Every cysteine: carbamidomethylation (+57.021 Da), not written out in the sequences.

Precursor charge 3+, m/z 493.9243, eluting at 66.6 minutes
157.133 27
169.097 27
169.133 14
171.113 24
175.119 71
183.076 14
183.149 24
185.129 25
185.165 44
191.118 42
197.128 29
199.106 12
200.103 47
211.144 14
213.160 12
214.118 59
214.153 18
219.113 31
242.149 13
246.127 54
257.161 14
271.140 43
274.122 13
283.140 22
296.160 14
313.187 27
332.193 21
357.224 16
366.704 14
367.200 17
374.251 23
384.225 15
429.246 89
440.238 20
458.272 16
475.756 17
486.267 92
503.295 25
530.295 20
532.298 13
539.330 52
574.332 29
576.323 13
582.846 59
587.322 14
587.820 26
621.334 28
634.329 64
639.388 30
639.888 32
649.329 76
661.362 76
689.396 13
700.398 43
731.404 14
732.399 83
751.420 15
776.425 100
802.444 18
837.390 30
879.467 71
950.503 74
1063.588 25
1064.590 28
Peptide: RSIEYMGLTPGQK [high, 99%]
Molecular formula: C64H106N18O20S; Error: -2.8 ppm; Explained intensity: 22%; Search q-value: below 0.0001; Source protein: 3-isopropylmalate dehydratase large subunit (leuC, Q5LX06); Order not fixed by the main ion series: R1-I3, G11-K13
Peaks accounted for:
- y2-H2O, 257.161
- y6-H2O²⁺, 313.187
- y3, 332.193
- b3, 357.224
- y4, 429.246
- a4, 458.272
- b4, 486.267
- y5, 530.295
- a5, 621.334
- b5, 649.329
- y7, 700.398
- b7, 837.390

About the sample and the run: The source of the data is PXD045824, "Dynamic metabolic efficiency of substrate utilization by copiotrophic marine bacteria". The study covers Alteromonas macleodii and Ruegeria pomeroyi DSS-3. For digestion, trypsin was used. The data come from Orbitrap Fusion.